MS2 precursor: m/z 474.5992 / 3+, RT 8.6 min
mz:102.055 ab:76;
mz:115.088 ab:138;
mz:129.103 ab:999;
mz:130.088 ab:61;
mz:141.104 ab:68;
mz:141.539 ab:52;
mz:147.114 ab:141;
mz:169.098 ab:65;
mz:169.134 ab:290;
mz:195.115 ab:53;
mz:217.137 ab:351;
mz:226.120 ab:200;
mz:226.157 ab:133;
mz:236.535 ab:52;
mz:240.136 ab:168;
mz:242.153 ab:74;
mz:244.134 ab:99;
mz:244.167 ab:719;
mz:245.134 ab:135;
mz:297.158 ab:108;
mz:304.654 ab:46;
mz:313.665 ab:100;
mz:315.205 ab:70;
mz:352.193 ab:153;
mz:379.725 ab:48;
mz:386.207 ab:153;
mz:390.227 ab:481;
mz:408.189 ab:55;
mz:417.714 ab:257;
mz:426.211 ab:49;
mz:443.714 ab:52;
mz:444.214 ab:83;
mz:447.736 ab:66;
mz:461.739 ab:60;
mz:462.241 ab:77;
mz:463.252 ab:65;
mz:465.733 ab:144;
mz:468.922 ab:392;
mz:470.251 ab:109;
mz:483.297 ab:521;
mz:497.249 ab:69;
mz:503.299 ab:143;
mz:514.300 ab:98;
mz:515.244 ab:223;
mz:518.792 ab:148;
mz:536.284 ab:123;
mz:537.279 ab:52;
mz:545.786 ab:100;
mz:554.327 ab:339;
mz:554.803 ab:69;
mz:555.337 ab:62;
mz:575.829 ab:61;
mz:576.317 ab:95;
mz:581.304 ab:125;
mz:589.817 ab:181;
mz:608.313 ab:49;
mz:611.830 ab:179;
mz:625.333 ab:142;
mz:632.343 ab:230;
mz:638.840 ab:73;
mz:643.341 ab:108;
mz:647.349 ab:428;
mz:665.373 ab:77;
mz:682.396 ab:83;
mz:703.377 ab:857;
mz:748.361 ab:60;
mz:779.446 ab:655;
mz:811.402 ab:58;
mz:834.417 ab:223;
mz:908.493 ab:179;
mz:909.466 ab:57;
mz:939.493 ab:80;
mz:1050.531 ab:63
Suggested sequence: KAADKEPQAPAAPK (0.99)
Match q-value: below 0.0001
Identified fragments:
m/z 102.055: Imm-E
m/z 129.103: y1-H2O
m/z 130.088: y1-NH3
m/z 141.104: int. AP-CO
m/z 147.114: y1
m/z 169.098: int. AP
m/z 226.120: int. PQ
m/z 226.157: y2-H2O
m/z 240.136: int. APA
m/z 242.153: y5^2
m/z 244.167: y2
m/z 297.158: int. PQA
m/z 313.665: b6-NH3^2
m/z 315.205: y3
m/z 386.207: b4
m/z 390.227: y8^2
m/z 426.211: b8-NH3^2
m/z 444.214: int. ADKE
m/z 461.739: b9-NH3^2
m/z 468.922: precursor-NH3^3
m/z 470.251: b9^2
m/z 483.297: y5
m/z 514.300: b5
m/z 518.792: y10^2
m/z 536.284: int. PQAPAA
m/z 545.786: b11-NH3^2
m/z 554.327: y6
m/z 576.317: y11^2
m/z 581.304: b12-NH3^2
m/z 589.817: b12^2
m/z 611.830: y12^2
m/z 625.333: b6-H2O
m/z 638.840: y13-NH3^2
m/z 643.341: b6
m/z 647.349: y13^2
m/z 665.373: y7-NH3
m/z 682.396: y7
m/z 779.446: y8
m/z 908.493: y9
m/z 939.493: b9

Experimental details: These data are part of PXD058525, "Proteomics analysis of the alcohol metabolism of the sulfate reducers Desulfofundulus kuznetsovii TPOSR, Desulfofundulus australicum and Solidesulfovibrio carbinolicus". Experimental condition: material: cells; genotype: wild type; treatment: electron donor: methanol; dose: 20 mM; medium: sulfate basal medium with cobalt and vitamin B12; time: mid-exponential phase. Digestion protease: trypsin. MS instrument: Orbitrap Exploris 480 | fragmentation: HCD.